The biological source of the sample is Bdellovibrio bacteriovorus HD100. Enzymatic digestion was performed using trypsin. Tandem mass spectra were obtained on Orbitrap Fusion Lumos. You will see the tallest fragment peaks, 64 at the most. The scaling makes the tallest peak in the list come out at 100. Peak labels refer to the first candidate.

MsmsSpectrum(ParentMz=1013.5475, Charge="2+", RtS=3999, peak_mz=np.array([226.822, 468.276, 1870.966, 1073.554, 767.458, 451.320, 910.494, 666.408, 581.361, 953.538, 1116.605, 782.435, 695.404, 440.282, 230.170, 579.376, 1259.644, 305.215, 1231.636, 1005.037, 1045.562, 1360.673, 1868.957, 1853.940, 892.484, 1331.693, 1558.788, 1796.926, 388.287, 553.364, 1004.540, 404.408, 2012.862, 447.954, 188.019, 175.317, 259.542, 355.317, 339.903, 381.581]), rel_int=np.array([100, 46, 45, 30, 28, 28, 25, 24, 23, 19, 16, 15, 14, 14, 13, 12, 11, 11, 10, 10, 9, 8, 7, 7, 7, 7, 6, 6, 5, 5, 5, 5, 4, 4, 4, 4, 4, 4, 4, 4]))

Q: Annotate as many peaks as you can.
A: 451.320 y1 +K[+304.2071] | 579.376 y2 +Q | 666.408 y3 +S | 767.458 y4 +T | 953.538 y5 +W | 1116.605 y6 +Y | 1331.693 y8 +SQ | 468.276 b1 +[+304.2071]-Y | 581.361 b2 +I | 695.404 b3 +N | 782.435 b4 +S | 910.494 b5 +Q | 1073.554 b6 +Y | 1259.644 b7 +W | 1360.673 b8 +T | 892.484 b5-H2O | 440.282 a1 | 553.364 a2 | 1045.562 a6 | 1231.636 a7 | 1004.540 p-H2O^2 | 1005.037 p-NH3^2 | 305.215 whole tag

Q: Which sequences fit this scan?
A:
1) [+304.2071]-YINSQYWTSQK[+304.2071] | 0.99